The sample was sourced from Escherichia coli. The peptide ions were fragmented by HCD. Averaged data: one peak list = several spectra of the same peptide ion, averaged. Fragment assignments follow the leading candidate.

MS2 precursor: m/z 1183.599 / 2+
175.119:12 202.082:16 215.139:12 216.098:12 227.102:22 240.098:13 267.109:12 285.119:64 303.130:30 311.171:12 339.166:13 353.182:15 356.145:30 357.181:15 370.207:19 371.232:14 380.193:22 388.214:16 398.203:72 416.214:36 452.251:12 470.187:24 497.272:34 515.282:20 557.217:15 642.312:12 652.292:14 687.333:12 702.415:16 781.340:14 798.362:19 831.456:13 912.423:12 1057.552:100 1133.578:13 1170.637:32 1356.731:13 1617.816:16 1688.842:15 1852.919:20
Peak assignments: y9 at 1057.55 | b5-H2O at 398.20 | b4-H2O at 285.12 | b5 at 416.21 | b6-H2O at 497.27 | y10 at 1170.64 | b4 at 303.13 | int. PEE at 356.15 | int. PEEN at 470.19 | int. PE at 227.10 | b6 at 515.28 | y6 at 702.42 | b3 at 202.08 | a5 at 388.21 | y14 at 1617.82 | y15 at 1688.84 | int. PEENS at 557.22 | y3-NH3 at 371.23 | y12 at 1356.73 | y7 at 831.46 | int. TL at 215.14 | int. GGT at 216.10
Shortlist:
1. SGGTLVYATC(+57.02)SVLPEENSLQIK | 99%
Modified residues: carbamidomethylation on C10
Calculated mass: 2365.1835 Da
Share of listed intensity explained: 70%
Order not shown by the fragments: S1-G3, T9-C10, S11-V12, P14-E15, N17-K22